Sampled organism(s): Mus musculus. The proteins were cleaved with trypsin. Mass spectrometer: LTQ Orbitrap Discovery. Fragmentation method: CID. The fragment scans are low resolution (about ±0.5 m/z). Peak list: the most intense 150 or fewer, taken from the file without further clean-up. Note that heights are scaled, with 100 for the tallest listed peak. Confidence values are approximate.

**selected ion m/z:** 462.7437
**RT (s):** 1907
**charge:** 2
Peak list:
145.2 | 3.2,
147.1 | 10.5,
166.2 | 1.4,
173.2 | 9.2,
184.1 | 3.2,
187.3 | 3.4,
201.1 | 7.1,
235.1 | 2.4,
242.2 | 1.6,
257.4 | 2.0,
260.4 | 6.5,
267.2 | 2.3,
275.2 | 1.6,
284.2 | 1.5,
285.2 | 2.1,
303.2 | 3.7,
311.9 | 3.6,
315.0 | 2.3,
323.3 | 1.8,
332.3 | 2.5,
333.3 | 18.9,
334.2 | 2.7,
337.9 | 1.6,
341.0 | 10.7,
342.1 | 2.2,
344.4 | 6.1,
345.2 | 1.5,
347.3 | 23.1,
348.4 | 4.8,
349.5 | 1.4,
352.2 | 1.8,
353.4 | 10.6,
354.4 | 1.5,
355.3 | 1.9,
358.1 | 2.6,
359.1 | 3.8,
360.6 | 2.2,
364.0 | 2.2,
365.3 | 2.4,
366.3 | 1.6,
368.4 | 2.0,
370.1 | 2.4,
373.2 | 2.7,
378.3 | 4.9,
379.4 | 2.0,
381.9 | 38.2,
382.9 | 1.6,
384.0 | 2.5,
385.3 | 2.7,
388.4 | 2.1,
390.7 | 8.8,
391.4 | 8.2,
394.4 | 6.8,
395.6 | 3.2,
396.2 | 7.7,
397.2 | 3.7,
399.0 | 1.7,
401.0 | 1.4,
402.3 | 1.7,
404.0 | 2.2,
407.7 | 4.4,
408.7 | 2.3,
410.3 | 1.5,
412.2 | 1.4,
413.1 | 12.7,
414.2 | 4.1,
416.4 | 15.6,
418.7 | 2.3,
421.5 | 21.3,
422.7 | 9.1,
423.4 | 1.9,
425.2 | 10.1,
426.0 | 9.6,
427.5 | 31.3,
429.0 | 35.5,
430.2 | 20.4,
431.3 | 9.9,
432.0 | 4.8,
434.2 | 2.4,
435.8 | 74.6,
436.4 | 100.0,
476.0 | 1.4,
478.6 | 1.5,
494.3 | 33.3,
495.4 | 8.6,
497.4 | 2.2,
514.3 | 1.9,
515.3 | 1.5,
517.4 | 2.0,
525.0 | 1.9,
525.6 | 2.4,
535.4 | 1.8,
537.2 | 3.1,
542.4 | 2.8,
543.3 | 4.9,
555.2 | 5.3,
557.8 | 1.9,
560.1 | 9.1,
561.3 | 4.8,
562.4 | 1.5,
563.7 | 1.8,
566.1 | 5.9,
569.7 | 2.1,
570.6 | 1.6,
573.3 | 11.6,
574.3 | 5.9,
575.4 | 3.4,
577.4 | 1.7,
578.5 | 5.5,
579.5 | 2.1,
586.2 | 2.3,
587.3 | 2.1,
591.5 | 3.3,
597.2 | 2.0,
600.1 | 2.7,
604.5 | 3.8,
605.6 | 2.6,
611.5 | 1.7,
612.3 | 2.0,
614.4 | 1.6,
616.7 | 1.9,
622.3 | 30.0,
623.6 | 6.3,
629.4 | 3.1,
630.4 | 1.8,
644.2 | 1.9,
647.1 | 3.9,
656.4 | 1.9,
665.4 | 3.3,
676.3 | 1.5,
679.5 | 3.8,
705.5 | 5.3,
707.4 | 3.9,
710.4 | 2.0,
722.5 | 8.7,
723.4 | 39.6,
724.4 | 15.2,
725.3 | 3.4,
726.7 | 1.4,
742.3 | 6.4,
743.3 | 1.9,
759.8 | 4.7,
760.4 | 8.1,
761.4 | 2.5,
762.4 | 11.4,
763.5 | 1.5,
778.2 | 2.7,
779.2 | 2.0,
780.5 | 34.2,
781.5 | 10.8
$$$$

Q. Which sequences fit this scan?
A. GSGTQFSLK
Conf.: secure, 99%
Other candidates: none

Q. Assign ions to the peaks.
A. 145.2 = b2 | 147.1 = y1 | 184.1 = b3-H2O | 285.2 = b4-H2O | 303.2 = b4 | 347.3 = y3 | 390.7 = y7^2 | 413.1 = b5-H2O | 494.3 = y4 | 495.4 = y4 13C | 560.1 = b6-H2O | 622.3 = y5 | 665.4 = b7 | 723.4 = y6 | 724.4 = y6 13C | 760.4 = b8-H2O | 762.4 = y7-H2O | 763.5 = y7-H2O 13C | 780.5 = y7 | 781.5 = y7 13C

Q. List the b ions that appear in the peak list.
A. b2, b4 and b7.

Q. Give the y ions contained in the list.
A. y1, y3, y4, y5, y6 and y7.

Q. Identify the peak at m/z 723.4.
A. You are looking at y6 at m/z 723.4, which corresponds to the last 6 residues (TQFSLK), charge 1+.

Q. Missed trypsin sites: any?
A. No.